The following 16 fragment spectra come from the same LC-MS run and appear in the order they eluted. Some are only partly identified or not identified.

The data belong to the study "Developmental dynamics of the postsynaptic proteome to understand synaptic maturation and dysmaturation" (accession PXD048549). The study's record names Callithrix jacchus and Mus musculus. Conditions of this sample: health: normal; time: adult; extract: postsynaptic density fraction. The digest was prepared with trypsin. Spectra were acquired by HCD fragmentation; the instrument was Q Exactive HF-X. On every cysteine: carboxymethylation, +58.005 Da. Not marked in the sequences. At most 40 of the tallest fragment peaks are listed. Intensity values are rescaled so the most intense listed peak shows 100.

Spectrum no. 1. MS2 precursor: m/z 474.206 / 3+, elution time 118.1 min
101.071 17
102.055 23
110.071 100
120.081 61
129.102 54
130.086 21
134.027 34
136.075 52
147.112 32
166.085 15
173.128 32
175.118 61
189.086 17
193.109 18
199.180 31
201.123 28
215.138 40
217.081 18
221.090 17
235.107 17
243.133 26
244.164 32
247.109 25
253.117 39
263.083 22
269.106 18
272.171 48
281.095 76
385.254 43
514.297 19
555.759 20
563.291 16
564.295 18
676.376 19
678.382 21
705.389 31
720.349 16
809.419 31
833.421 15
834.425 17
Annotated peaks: {"y1 +R": 175.12, "y3 +PL": 385.25, "y4 +E": 514.30, "y9^2": 555.76, "a1": 134.03, "a2": 281.10, "E immonium": 102.06, "H immonium": 110.07, "F immonium": 120.08}
Match: CFSEENHEPLR via the M+2 peak
Certainty: low, 60%

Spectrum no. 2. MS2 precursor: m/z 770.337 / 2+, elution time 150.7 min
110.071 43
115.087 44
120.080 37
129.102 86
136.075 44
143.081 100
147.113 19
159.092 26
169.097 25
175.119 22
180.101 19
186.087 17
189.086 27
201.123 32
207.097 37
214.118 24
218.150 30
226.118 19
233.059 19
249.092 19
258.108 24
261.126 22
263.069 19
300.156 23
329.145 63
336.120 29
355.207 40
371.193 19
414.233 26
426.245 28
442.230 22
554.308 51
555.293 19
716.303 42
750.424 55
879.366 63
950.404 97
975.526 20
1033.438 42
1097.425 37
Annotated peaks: {"y1 +K": 147.11, "y2 +A": 218.15, "y3 +H": 355.21, "y4 +A": 426.25, "y5 +E": 555.29, "y6 +C": 716.30, "y7 +Y": 879.37, "y8 +A": 950.40, "b2 +AA": 143.08, "b3 +A": 214.12, "b4 +D": 329.15, "b5 +L": 442.23, "y1-18": 129.10, "y2-17": 201.12, "y9-64": 1033.44, "a2": 115.09, "a5": 414.23, "internal-AAD": 258.11, "internal-LM(+15.99)": 261.13, "internal-ADL": 300.16, "internal-AADL": 371.19, "H immonium": 110.07, "Y immonium": 136.08}
Match: AAADLM(+15.99)AYCEAHAK via the M+1 peak
Certainty: very high, 99%

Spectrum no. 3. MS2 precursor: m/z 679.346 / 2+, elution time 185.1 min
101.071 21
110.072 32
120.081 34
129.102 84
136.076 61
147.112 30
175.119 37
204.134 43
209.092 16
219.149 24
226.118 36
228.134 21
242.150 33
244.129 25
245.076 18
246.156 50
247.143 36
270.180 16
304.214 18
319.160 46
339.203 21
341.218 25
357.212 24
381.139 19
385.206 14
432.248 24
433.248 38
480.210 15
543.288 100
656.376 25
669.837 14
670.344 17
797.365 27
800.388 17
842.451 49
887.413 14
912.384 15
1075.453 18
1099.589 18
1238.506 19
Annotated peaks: {"y1 +R": 175.12, "y5": 543.29, "y6 +I": 656.38, "y7 +W": 842.45, "y10 +GTV": 1099.59, "a1": 101.07, "prec-18^2": 669.84, "prec-18^2+i": 670.34}
Match: QEGTVWIPSPSR via the M+1 peak
Certainty: low, 60%
Other contenders: Q(+0.98)EGTVWIPSPSR, very low, 15%

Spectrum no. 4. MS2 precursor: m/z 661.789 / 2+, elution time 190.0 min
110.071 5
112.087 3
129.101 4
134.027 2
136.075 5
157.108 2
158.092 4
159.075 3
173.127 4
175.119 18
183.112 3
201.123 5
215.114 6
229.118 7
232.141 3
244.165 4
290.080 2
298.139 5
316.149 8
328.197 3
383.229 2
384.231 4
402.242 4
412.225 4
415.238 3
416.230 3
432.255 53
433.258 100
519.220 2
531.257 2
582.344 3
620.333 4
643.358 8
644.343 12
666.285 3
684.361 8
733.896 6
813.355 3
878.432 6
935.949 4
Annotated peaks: {"y2 +PK": 244.17, "y5 +GGC": 519.22, "y6 +F": 666.29, "y7 +F": 813.36, "b2 +TG": 159.08, "y1-18": 129.10, "Y immonium": 136.08}
Match: TGTSYFFGGCPK
Certainty: high, 85%

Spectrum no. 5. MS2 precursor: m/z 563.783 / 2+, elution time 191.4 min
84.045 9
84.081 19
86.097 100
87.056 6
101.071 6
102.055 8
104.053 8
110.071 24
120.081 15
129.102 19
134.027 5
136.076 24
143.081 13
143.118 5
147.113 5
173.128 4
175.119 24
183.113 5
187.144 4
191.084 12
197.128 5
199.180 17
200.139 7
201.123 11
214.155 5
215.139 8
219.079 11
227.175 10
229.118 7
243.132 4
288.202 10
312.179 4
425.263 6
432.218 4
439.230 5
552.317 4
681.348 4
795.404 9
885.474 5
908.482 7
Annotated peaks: {"y1 +R": 175.12, "y3 +YT": 439.23, "y4 +L": 552.32, "y6 +NE": 795.40, "y7 +L": 908.48, "b2 +SM": 219.08, "a2": 191.08, "internal-EL-28": 215.14, "internal-EL": 243.13, "E-18 immonium": 84.05, "L/I immonium": 86.10, "N immonium": 87.06, "E immonium": 102.06, "M immonium": 104.05, "Y immonium": 136.08}
Match: SMLNELYTR
Certainty: very high, 99%

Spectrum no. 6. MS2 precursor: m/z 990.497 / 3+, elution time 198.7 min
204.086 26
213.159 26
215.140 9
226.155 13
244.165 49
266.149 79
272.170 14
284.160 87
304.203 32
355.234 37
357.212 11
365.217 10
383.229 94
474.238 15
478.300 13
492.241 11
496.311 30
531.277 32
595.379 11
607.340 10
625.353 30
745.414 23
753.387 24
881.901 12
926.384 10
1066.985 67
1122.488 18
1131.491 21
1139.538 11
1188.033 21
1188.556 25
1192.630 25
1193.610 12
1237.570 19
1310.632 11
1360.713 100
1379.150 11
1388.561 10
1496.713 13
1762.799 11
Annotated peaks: {"y2 +PK": 244.17, "y5 +GTE": 531.28, "y7 +TI": 745.41, "y12": 1310.63, "y14 +GE": 1496.71, "y16 +HE": 1762.80, "y16^2": 881.90, "y20^2": 1066.99, "y21^2 +E": 1131.49, "y22^2 +I": 1188.03, "y23^2 +V": 1237.57, "y26^2 +PSV": 1379.15, "b2 +VI": 213.16, "b5 +PSV": 496.31, "b6 +V": 595.38, "y2-18": 226.16, "y21-18^2": 1122.49, "b5-18": 478.30, "internal-PSV-18": 266.15, "internal-PSV": 284.16, "internal-PSVV": 383.23, "internal-PSVVIE": 625.35}
Match: VIPSVVIEPASN(+0.98)HEGEGEHEITIGTEPK
Certainty: high, 85%

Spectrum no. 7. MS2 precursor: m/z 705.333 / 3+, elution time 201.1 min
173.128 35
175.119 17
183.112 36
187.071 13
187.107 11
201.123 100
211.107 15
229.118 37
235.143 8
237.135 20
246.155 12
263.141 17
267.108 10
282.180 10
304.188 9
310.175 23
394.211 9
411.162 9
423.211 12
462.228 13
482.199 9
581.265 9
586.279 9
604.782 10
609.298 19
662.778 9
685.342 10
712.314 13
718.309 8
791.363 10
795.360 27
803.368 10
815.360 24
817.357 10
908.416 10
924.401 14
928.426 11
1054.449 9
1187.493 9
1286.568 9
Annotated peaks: {"y2 +ML": 263.14, "b2 +EV": 229.12, "b2-18": 211.11, "b3-18": 310.18, "b8-18": 791.36, "b15-18^2": 817.36, "a2": 201.12, "internal-GSHE": 411.16}
Match: EVVAGSHELGQDYEHVTML
Certainty: low, 60%

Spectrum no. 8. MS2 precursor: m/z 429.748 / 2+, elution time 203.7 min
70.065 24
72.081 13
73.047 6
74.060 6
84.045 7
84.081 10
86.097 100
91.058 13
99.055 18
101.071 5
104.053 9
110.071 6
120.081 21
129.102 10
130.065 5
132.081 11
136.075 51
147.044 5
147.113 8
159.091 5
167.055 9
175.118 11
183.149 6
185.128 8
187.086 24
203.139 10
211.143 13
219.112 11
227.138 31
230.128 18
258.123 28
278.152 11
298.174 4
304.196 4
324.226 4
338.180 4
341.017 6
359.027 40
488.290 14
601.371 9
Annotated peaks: {"y1 +K": 147.11, "y2 +M": 278.15, "y4 +PL": 488.29, "y5 +L": 601.37, "b2 +AW": 258.12, "y1-18": 129.10, "a2": 230.13, "internal-LPL": 324.23, "P immonium": 70.07, "K-17 immonium": 84.08, "L/I immonium": 86.10, "M immonium": 104.05, "W immonium": 159.09}
Match: AWLPLMK
Certainty: low, 55%

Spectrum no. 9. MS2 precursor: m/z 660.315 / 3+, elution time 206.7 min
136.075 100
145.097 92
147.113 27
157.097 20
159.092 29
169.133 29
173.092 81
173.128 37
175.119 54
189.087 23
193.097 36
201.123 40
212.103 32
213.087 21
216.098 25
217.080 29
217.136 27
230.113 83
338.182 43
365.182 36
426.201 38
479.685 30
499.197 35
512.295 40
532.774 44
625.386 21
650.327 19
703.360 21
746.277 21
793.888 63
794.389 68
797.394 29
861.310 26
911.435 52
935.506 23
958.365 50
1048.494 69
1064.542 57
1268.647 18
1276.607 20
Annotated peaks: {"y1 +R": 175.12, "y5": 650.33, "y6 +F": 797.39, "y7 +N": 911.44, "y8 +H": 1048.49, "y10 +N(+0.98)I": 1276.61, "y13^2 +PNV": 793.89, "b2 +TA": 173.09, "b3 +G": 230.11, "b3-18": 212.10, "a2": 145.10, "internal-TS": 189.09, "internal-PNVN(+0.98)": 426.20, "Y immonium": 136.08, "W immonium": 159.09, "y13^2+i": 794.39}
Match: TAGYPNVN(+0.98)IHNFTTSWR
Certainty: high, 90%
Other contenders: TAGYPN(+0.98)VNIHNFTTSWR, very low, 5%

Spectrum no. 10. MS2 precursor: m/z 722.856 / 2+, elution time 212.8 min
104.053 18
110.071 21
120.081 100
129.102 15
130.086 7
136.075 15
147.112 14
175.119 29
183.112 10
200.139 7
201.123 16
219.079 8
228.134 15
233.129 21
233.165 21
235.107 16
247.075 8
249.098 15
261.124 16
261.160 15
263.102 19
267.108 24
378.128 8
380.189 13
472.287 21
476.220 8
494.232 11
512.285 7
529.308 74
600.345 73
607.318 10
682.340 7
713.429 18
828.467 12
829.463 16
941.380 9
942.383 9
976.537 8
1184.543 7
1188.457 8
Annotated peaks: {"y1 +K": 147.11, "y6": 682.34, "y10": 1184.54, "b2 +IF": 261.16, "y1-18": 129.10, "y1-17": 130.09, "a2": 233.17, "F immonium": 120.08, "Y immonium": 136.08}
Match: IFCVELSGYDLK
Certainty: low, 60%

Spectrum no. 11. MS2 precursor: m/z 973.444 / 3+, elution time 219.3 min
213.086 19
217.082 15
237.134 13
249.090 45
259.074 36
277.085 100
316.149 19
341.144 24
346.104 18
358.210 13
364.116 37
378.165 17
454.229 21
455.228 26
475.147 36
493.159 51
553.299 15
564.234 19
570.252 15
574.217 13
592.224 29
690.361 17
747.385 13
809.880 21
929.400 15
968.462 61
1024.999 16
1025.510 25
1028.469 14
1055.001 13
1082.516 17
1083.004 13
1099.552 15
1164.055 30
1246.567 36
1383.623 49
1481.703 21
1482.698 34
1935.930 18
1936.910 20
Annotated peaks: {"y4": 455.23, "y5 +D": 570.25, "y12": 1246.57, "y13 +H": 1383.62, "y14 +V": 1482.70, "y18": 1935.93, "y18^2": 968.46, "y19^2 +I": 1025.00, "y20^2 +D": 1082.52, "y21^2 +Y": 1164.06, "b2 +M(+15.99)E": 277.09, "b3 +S": 364.12, "b4 +E": 493.16, "b5 +V": 592.22, "y9-17": 1028.47, "b2-64": 213.09, "b2-18": 259.07, "b3-18": 346.10, "b4-18": 475.15, "b5-18": 574.22, "a2": 249.09, "a5": 564.23, "internal-ES": 217.08, "internal-VH": 237.13, "internal-SEV": 316.15, "internal-PEN": 341.14, "internal-VYD": 378.17, "internal-IPEN": 454.23, "internal-PENIV": 553.30, "y19^2+i": 1025.51}
Match: M(+15.99)ESEVYDIPENIVHGSGSQLFDHVAE
Certainty: high, 90%

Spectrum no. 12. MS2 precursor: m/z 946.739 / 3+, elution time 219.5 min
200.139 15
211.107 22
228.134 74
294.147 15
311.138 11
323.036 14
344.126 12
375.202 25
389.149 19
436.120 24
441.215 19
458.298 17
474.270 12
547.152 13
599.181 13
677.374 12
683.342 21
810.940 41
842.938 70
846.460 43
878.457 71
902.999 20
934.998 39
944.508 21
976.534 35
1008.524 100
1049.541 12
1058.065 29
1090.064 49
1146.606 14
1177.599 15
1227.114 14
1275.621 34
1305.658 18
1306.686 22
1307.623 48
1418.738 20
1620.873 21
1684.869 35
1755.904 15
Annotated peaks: -
Match: unknown

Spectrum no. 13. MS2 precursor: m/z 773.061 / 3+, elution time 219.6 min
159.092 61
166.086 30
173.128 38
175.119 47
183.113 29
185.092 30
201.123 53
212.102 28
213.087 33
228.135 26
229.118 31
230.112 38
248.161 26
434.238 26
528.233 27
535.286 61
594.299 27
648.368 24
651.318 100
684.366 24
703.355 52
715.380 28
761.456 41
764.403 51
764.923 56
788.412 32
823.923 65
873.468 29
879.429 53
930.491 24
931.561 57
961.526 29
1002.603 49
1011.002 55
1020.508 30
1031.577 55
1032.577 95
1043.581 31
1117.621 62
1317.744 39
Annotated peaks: {"y1 +F": 166.09, "b8": 873.47, "b13^2": 703.36, "b15^2 +LG": 788.41, "b16^2 +A": 823.92, "b20-18^2": 1011.00}
Match: RPRPPGPDSPYANLGAFSASLF
Certainty: low, 60%

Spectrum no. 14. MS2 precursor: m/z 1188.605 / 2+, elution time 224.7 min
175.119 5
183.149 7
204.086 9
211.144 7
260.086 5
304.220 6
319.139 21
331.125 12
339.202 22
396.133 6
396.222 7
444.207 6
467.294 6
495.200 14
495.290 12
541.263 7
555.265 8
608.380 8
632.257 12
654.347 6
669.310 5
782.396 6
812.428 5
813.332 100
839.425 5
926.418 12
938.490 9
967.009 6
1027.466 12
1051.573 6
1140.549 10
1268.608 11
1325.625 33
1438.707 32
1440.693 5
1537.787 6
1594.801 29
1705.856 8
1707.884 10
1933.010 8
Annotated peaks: {"y2 +HY": 319.14, "y4 +HV": 555.27, "y6 +PC": 813.33, "y7 +I": 926.42, "y8 +T": 1027.47, "y9 +L": 1140.55, "y11 +GA": 1268.61, "y12 +G": 1325.63, "y13 +L": 1438.71, "y14 +V": 1537.79, "y15 +G": 1594.80, "y18 +PLQ": 1933.01, "y18^2": 967.01, "b5": 444.21, "b6 +P": 541.26, "b7 +L": 654.35, "b8 +Q": 782.40, "b9 +G": 839.43, "b10 +V": 938.49, "b11 +L": 1051.57, "y16-17": 1705.86, "internal-PL-28": 183.15, "internal-PL": 211.14, "internal-SGD": 260.09, "internal-SGDA": 331.13, "internal-PLQ": 339.20, "internal-PCH": 396.13, "internal-PLQG": 396.22, "internal-PCHV": 495.20, "internal-PLQGV": 495.29, "internal-PLQGVL": 608.38, "internal-PCHVH": 632.26}
Match: ISGDAPLQGVLGGALTIPCHVHY
Certainty: very high, 99%

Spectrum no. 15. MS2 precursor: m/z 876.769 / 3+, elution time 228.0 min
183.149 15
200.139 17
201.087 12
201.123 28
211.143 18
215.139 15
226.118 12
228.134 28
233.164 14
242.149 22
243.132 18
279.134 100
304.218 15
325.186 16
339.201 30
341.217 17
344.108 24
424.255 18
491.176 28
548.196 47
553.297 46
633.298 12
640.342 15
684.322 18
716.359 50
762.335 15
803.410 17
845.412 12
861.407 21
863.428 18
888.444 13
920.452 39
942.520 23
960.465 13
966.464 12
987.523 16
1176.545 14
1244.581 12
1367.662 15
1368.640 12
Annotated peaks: {"y5": 633.30, "y6 +E": 762.34, "y7 +V": 861.41, "y8 +V": 960.47, "y10 +SE": 1176.55}
Match: EGSPLEDLALLEALSEVVENTENR via the M+1 peak
Certainty: low, 60%

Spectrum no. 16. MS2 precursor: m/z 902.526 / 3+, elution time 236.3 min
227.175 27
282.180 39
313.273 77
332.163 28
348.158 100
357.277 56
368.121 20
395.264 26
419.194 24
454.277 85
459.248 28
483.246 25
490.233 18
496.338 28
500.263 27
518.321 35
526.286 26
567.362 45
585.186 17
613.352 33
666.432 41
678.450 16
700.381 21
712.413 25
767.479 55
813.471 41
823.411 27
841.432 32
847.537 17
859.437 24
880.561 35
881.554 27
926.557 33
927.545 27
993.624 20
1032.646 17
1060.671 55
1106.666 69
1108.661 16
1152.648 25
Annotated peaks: {"y7": 813.47, "y8 +I": 926.56, "y13^2": 700.38, "b12-18": 1060.67}
Match: RGGGGALGLLLLLLGAACLIPRSAQVR via the M+2 peak
Certainty: low, 55%
Other contenders: VVLAAADLGTEAGVQRLLSAVRELPR via the M+1 peak, very low, 5%